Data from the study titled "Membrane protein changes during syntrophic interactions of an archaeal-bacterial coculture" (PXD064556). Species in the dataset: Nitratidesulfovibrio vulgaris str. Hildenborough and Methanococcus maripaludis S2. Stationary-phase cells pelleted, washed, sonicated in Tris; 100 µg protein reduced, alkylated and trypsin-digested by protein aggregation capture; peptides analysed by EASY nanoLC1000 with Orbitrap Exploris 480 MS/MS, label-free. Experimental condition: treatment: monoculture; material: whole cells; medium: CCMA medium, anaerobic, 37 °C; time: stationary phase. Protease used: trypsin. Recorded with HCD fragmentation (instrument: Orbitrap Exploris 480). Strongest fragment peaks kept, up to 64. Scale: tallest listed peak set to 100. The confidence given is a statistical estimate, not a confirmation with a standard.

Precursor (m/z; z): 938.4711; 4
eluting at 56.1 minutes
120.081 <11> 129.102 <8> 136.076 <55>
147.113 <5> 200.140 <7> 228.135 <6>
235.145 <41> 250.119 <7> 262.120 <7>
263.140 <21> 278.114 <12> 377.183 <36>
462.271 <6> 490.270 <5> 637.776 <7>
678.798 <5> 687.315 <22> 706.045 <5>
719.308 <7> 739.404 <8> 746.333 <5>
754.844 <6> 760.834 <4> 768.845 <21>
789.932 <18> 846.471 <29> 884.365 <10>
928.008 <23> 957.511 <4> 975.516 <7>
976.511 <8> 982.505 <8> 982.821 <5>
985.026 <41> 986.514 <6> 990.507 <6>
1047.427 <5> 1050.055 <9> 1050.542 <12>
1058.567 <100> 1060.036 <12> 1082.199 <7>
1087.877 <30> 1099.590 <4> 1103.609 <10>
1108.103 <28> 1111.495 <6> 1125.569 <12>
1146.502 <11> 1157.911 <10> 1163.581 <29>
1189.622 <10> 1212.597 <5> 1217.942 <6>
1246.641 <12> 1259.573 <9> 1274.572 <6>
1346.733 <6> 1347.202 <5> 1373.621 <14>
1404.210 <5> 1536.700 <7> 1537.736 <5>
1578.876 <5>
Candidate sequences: {"VYNIGMEHDSINYVFNYITNFIKESERDLVK": "99%"}
Formula: C170H256N42O52S | Explained intensity: 84% | Backbone bonds with an ion: 18 of 30 | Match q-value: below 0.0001 | Organism: Methanococcus maripaludis | Order not shown by the fragments: G5-H8, D9-S10, Y17-I18, N20-I22, S25-V30
Assignments:
120.081 <11> [F immonium] 129.102 <8> [y1-H2O] 136.076 <55> [Y immonium]
147.113 <5> [y1] 200.140 <7> [internal NI-CO] 228.135 <6> [internal NI]
235.145 <41> [a2] 250.119 <7> [internal YN-CO] 262.120 <7> [internal FN]
263.140 <21> [b2] 278.114 <12> [internal YN] 377.183 <36> [b3]
462.271 <6> [a4] 490.270 <5> [b4] 637.776 <7> [none]
678.798 <5> [b12-NH3++] 687.315 <22> [b12++] 706.045 <5> [y17+++]
719.308 <7> [none] 739.404 <8> [y12++] 746.333 <5> [none]
754.844 <6> [none] 760.834 <4> [none] 768.845 <21> [b13++]
789.932 <18> [y13++] 846.471 <29> [y7] 884.365 <10> [none]
928.008 <23> [y15++] 957.511 <4> [y8-H2O] 975.516 <7> [y8]
976.511 <8> [y16-NH3++] 982.505 <8> [none] 982.821 <5> [none]
985.026 <41> [y16++] 986.514 <6> [none] 990.507 <6> [none]
1047.427 <5> [none] 1050.055 <9> [y17-NH3++] 1050.542 <12> [none]
1058.567 <100> [y17++] 1060.036 <12> [none] 1082.199 <7> [none]
1087.877 <30> [y27+++] 1099.590 <4> [y18-NH3++] 1103.609 <10> [y9]
1108.103 <28> [y18++] 1111.495 <6> [none] 1125.569 <12> [y28+++]
1146.502 <11> [b10] 1157.911 <10> [none] 1163.581 <29> [y29+++]
1189.622 <10> [y19++] 1212.597 <5> [none] 1217.942 <6> [y30+++]
1246.641 <12> [y20++] 1259.573 <9> [b11] 1274.572 <6> [none]
1346.733 <6> [y11-NH3] 1347.202 <5> [none] 1373.621 <14> [b12]
1404.210 <5> [y23++] 1536.700 <7> [b13] 1537.736 <5> [none]
1578.876 <5> [y13]